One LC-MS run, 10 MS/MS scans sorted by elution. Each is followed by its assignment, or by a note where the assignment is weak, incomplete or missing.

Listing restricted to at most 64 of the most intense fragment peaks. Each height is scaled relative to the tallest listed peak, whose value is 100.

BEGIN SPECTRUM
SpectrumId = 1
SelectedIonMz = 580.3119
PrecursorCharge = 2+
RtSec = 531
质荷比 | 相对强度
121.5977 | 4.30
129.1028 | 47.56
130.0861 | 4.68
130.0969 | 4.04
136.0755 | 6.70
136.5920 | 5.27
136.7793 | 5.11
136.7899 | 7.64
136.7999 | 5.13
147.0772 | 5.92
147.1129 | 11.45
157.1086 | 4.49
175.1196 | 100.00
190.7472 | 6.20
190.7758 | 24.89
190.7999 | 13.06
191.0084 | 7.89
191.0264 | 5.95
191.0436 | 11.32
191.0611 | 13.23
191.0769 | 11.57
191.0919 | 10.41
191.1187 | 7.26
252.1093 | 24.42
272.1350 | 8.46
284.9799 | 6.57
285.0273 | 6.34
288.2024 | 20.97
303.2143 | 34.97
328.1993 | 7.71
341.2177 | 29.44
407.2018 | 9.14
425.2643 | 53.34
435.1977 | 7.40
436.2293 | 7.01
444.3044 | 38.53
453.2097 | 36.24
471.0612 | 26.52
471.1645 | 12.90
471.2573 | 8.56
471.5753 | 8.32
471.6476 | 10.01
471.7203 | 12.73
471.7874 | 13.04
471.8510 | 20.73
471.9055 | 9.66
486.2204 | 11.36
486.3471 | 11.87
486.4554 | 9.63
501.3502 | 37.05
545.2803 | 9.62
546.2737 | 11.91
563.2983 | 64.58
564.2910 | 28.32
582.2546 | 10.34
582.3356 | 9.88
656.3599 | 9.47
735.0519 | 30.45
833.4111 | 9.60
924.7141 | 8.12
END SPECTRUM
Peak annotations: none
Potential peptides: unassigned

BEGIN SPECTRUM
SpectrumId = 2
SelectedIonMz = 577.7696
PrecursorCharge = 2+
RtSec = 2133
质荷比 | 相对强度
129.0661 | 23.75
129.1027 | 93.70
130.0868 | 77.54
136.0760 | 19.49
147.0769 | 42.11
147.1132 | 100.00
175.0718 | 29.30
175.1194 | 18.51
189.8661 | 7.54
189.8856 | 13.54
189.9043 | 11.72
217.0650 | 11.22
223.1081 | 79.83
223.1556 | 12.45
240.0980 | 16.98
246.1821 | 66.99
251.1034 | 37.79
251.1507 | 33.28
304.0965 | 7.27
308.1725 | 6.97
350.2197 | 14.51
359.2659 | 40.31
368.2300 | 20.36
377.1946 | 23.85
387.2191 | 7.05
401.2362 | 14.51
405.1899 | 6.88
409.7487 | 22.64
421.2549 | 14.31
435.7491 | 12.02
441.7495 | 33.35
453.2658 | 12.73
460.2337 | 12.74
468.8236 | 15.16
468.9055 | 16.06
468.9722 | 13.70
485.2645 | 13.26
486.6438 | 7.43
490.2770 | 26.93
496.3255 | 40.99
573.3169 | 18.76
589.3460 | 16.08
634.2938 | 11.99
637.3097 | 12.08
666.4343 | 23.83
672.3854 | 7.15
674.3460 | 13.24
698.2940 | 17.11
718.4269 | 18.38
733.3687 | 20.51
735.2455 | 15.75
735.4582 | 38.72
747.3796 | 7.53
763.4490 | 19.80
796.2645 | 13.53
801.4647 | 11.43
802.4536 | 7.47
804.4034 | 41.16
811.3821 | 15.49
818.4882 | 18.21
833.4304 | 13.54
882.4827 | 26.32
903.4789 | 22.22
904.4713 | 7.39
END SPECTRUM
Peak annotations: none
Potential peptides: not identified

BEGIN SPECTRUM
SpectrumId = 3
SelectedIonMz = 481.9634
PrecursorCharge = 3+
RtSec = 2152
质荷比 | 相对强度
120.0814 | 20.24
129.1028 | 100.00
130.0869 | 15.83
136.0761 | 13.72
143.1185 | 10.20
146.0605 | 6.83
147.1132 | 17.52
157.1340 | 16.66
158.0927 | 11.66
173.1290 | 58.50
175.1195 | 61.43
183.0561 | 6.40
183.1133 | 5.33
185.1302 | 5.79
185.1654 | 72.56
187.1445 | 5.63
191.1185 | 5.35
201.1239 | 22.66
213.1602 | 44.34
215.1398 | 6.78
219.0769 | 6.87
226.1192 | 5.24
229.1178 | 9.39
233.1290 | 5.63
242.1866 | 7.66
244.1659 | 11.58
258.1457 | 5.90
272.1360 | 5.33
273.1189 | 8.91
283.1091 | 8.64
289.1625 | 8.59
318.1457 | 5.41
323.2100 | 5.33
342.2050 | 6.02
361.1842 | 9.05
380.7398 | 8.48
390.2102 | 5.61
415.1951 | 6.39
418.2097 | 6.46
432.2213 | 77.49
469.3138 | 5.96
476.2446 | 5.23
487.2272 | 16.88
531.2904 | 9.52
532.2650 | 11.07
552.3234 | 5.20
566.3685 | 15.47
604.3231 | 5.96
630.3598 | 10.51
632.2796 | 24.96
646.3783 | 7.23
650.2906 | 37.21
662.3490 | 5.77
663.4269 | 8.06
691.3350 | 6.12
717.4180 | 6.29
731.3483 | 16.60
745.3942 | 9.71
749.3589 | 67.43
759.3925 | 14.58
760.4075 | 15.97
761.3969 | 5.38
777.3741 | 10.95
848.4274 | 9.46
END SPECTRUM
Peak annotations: none
Potential peptides: not identified

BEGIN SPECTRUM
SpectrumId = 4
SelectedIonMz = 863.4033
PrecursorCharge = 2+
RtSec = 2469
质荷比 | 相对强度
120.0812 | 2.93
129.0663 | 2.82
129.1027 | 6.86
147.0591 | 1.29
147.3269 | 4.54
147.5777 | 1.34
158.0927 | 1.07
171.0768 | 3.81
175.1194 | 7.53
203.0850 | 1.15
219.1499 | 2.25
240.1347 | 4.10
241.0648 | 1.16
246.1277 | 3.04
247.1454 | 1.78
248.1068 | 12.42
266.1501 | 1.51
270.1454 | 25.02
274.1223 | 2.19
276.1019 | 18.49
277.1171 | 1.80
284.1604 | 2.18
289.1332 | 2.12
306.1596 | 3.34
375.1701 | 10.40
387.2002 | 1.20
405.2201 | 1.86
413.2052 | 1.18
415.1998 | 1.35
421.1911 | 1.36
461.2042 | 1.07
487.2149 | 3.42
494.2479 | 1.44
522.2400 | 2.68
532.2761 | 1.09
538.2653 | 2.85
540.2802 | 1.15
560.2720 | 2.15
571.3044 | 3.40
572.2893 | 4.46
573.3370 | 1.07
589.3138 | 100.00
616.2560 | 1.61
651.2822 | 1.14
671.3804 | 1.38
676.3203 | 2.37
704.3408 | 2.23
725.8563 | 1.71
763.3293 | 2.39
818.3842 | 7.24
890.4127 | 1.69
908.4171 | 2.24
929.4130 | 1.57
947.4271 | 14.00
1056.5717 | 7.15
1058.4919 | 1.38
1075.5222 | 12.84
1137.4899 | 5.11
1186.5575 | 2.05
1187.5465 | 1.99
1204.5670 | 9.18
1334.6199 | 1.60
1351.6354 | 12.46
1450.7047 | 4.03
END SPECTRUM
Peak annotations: 589.3138 y5, 276.1019 b2, 947.4271 y8, 1075.5222 y9, 1351.6354 y11, 248.1068 a2, 375.1701 b3, 1204.5670 y10, 175.1194 y1, 818.3842 y7, 1137.4899 b9, 572.2893 y5-17, 1450.7047 y12, 487.2149 KEND internal, 571.3044 y5-18, 306.1596 y2, 246.1277 C[+71.0371]V-28 internal, 120.0812 immonium F, 538.2653 y9(2+), 522.2400 b4, 676.3203 y11(2+), 219.1499 VF-28 internal, 908.4171 b7, 704.3408 y6, 274.1223 C[+71.0371]V internal, 284.1604 PSV internal, 289.1332 y2-17, 1186.5575 y10-18, 1187.5465 y10-17, 277.1171 FE internal, 247.1454 VF internal, 725.8563 y12(2+), 890.4127 b7-18, 929.4130 y8-18, 266.1501 PSV-18 internal, 494.2479 a4, 1058.4919 y9-17, 421.1911 C[+71.0371]VF internal, 415.1998 PSVM internal, 651.2822 b5, 158.0927 y1-17
Potential peptides:
1. TC[+71.0371]VFEKENDPSVMR | fairly confident, 90%

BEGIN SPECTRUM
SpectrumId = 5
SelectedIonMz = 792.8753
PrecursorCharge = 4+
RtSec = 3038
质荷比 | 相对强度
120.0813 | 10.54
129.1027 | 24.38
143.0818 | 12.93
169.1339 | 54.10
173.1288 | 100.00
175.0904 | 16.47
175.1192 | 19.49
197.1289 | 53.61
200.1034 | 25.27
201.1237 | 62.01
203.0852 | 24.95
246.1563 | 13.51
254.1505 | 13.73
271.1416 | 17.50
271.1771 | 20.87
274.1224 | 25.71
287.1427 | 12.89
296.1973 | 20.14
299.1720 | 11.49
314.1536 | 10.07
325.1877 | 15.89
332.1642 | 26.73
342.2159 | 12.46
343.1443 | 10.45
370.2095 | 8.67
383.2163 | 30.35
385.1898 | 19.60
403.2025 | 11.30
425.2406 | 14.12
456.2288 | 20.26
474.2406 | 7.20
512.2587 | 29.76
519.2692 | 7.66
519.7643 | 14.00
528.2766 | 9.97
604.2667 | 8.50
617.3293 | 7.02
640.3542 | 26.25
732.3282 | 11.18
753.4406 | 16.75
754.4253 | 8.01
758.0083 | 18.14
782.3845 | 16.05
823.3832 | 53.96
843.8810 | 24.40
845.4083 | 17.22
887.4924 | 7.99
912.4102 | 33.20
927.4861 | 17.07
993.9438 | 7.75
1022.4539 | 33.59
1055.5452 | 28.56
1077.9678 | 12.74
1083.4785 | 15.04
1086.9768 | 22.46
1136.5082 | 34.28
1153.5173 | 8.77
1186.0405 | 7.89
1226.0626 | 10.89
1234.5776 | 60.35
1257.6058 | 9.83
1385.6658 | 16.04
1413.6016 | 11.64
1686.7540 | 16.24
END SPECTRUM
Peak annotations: 173.1288 a2, 201.1237 b2, 1234.5776 y21(2+), 169.1339 VP-28 internal, 823.3832 y21(3+), 197.1289 VP internal, 1136.5082 y19(2+), 1022.4539 y17(2+), 912.4102 y15(2+), 383.2163 y3, 512.2587 y4, 1055.5452 y8, 332.1642 b3, 640.3542 y5, 274.1224 MAA internal, 200.1034 AAG internal, 203.0852 MA internal, 843.8810 y14(2+), 1086.9768 y18(2+), 456.2288 b5-18, 296.1973 VPV internal, 385.1898 b4-18, 175.1192 y1, 758.0083 y19(3+), 271.1416 AAAG internal, 927.4861 y7, 753.4406 y6, 175.0904 MA-28 internal, 1686.7540 y14, 1385.6658 y11, 325.1877 AGVP internal, 425.2406 PVVE internal, 519.7643 y8-17(2+), 254.1505 GVP internal, 246.1563 y2, 143.0818 AA internal, 1077.9678 y18-18(2+), 299.1720 AAGV internal, 403.2025 b4, 1226.0626 y21-17(2+), 314.1536 b3-18, 528.2766 y8(2+), 1257.6058 y10, 1186.0405 y20(2+), 993.9438 y16(2+), 519.2692 y8-18(2+), 474.2406 b5
Potential peptides:
1. SIMAAAGVPVVEGYHGEDQSDQC[+71.0371]LKEHAR | fairly confident, 90%

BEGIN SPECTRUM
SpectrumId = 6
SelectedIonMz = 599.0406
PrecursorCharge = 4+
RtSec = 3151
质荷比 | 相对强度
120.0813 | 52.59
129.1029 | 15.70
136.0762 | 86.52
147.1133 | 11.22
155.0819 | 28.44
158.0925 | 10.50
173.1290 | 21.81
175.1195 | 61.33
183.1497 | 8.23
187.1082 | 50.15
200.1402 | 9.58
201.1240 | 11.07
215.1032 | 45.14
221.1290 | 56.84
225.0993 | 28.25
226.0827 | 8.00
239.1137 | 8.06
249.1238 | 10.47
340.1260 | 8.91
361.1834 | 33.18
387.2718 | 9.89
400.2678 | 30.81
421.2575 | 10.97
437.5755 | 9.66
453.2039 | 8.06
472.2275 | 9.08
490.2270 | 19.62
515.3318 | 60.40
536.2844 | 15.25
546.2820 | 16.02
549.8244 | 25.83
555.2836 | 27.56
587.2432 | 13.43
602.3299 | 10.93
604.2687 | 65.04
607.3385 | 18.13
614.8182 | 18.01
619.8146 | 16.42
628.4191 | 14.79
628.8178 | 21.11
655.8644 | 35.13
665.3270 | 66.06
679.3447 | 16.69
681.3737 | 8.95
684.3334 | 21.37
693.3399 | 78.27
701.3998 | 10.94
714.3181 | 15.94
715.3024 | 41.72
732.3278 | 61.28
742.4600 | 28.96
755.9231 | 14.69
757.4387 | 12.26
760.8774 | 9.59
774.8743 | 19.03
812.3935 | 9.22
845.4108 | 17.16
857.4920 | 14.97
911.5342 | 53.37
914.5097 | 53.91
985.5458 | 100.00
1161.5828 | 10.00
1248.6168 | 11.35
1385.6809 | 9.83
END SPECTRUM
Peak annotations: none
Potential peptides: no confident match

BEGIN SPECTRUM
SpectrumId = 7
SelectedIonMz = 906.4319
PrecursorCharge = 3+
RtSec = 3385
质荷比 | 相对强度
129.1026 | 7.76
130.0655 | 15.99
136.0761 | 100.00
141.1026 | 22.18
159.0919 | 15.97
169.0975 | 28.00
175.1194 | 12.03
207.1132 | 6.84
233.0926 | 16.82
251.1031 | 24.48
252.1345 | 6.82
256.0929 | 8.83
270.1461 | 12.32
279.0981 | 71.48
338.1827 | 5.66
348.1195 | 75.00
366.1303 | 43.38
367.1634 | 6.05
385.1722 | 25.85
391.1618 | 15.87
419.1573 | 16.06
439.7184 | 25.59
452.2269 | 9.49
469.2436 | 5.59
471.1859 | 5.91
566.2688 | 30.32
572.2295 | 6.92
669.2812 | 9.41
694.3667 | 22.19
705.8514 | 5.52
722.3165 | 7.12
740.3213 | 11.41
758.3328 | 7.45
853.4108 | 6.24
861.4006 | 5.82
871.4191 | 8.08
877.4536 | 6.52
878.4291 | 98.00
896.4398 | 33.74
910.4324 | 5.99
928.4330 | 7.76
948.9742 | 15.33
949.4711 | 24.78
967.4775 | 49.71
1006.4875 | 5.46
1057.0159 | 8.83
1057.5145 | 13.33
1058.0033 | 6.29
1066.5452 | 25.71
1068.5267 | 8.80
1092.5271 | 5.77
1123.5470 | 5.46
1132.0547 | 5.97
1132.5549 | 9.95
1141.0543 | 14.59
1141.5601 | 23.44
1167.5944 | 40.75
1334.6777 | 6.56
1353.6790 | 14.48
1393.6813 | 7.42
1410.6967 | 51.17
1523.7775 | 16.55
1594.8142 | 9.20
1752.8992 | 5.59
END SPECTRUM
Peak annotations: none
Potential peptides: not identified

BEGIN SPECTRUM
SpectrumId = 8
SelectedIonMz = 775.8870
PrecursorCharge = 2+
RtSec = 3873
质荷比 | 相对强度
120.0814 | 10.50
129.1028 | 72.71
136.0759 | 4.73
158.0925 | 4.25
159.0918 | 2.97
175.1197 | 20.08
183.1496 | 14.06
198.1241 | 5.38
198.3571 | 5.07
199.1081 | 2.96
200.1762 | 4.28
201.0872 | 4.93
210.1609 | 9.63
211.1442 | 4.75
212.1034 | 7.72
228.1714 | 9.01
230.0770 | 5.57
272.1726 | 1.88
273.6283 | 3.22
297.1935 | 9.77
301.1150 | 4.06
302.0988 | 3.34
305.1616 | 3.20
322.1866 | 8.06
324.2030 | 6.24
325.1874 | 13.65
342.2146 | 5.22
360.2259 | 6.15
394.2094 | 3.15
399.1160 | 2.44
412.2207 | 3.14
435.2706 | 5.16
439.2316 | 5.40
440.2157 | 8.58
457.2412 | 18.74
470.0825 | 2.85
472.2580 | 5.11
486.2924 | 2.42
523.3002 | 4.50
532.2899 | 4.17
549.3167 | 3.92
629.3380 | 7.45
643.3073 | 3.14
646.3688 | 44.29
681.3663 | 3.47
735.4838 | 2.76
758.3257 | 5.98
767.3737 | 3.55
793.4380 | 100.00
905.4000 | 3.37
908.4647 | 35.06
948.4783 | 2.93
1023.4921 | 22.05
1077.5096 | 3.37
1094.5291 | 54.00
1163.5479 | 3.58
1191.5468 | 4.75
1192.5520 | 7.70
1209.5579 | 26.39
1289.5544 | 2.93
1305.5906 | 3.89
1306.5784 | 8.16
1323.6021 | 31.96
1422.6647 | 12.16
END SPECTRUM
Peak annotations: none
Potential peptides: no reliable match

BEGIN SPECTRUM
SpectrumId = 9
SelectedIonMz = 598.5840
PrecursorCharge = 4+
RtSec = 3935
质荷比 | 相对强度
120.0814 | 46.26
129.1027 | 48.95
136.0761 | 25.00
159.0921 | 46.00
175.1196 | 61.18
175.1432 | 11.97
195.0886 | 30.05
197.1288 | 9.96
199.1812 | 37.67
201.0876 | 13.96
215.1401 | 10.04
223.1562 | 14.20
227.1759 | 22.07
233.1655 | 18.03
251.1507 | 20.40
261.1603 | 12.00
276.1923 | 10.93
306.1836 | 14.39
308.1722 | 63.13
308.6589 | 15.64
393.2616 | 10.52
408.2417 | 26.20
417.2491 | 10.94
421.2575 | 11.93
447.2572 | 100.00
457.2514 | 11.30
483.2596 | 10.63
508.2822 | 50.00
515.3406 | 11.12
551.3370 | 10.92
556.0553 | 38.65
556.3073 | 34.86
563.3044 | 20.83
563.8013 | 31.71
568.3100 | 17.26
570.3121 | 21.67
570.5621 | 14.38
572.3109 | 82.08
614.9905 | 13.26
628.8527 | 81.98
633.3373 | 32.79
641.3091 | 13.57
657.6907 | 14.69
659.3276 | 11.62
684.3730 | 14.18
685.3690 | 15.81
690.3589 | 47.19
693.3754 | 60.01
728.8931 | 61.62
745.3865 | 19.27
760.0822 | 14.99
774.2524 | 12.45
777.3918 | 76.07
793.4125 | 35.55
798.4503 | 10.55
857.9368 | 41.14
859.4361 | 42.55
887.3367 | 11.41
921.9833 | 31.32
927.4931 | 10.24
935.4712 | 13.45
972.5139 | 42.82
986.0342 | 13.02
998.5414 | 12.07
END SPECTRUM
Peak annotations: none
Potential peptides: unassigned

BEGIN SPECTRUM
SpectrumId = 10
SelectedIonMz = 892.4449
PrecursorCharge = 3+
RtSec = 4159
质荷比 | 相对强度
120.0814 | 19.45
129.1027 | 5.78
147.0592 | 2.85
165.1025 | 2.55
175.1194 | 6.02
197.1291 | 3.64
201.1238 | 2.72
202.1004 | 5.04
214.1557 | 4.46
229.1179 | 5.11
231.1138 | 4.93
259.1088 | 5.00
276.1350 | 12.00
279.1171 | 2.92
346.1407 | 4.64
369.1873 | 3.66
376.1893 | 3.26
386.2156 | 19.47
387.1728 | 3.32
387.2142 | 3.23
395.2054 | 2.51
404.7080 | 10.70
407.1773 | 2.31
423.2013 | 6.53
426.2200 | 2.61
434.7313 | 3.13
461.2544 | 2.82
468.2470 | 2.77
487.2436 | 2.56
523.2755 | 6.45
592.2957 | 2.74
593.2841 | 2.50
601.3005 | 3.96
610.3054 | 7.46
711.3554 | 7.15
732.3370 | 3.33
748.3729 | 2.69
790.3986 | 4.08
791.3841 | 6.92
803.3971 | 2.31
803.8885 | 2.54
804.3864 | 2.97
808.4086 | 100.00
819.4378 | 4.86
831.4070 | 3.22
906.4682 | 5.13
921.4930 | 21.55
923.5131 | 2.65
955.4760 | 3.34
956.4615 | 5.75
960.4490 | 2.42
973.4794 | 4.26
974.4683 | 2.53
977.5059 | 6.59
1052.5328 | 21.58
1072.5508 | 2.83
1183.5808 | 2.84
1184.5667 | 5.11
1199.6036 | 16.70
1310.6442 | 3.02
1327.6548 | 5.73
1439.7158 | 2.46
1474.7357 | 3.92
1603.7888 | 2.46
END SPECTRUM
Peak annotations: 808.4086 y7, 1052.5328 y9, 921.4930 y8, 386.2156 y3, 120.0814 immonium F, 1199.6036 y10, 276.1350 FQ internal, 404.7080 y7(2+), 610.3054 y5, 711.3554 y6, 791.3841 y7-17, 423.2013 FQF internal, 523.2755 y4, 175.1194 y1, 956.4615 b8-17, 1327.6548 y11, 1184.5667 b10-17, 229.1179 VE internal, 214.1557 a2, 973.4794 b8, 790.3986 y7-18, 601.3005 b10(2+), 1474.7357 y12, 369.1873 y3-17, 955.4760 b8-18, 376.1893 VEF internal, 1310.6442 y11-17, 804.3864 b13-17(2+) isotope, 279.1171 FM internal, 1183.5808 b10-18, 1072.5508 b9, 461.2544 y8(2+), 468.2470 b4-17, 592.2957 y5-18, 201.1238 VE-28 internal, 487.2436 b8(2+), 803.8885 b13-17(2+), 974.4683 b16-17(2+), 593.2841 y5-17, 407.1773 QFM internal, 803.3971 b13-18(2+)
Potential peptides:
1. QLKDNTC[+71.0371]VVEFQFMLPTSHPNR | fairly confident, 90%

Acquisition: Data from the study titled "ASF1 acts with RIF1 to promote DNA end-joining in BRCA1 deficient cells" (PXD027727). Source organism: Homo sapiens. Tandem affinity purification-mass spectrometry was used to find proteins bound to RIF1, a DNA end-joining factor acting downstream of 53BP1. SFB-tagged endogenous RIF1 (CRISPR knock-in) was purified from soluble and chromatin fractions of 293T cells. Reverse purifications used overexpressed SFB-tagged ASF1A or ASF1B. Recorded for this sample: strain: HEK293T; material: cells; genotype: SFB tag knock-in at endogenous RIF1 N-terminus; treatment: bait: SFB-RIF1; extract: soluble fraction, tandem affinity purification. The peptides result from digestion with trypsin. Instrument: Q Exactive HF (fragmentation by HCD).